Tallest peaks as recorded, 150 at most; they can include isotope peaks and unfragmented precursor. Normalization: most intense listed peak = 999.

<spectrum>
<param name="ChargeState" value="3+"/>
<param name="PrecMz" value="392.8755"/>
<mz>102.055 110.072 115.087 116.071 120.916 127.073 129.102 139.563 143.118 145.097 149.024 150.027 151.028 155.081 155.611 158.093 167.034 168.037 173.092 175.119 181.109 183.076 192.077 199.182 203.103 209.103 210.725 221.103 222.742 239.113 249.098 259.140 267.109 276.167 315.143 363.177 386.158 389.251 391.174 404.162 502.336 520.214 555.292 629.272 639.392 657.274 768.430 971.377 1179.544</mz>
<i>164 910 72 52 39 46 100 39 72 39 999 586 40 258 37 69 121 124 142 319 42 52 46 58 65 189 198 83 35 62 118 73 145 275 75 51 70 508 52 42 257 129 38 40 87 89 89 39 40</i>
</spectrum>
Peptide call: EAAHEHLLTR
Chance of being right: 0.99
Molecular formula: C50H81N17O16; Theoretical neutral mass: 1175.6047 Da; Mass error: -0.0 ppm; Share of listed intensity explained: 52%; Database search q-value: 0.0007; Neutral mass: 1175.605 Da
Assignments: a1 = 102.055, immonium H = 110.072, y1-NH3 = 158.093, a2 = 173.092, y1 = 175.119, AH-CO internal = 181.109, b2-H2O = 183.076, AH internal = 209.103, HE-CO internal = 239.113, HE-H2O internal = 249.098, y2-NH3 = 259.140, HE internal = 267.109, y2 = 276.167, y3 = 389.251, b4-H2O = 391.174, y4 = 502.336, b5-H2O = 520.214, y5 = 639.392, b6-H2O = 657.274, y6 = 768.430

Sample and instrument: Sample from Cupriavidus necator H16. The proteins were cleaved with trypsin. For these measurements the instrument was Q Exactive HF. The peak lists were processed by MaxQuant, which moves fragments of known charge to their 1+ m/z.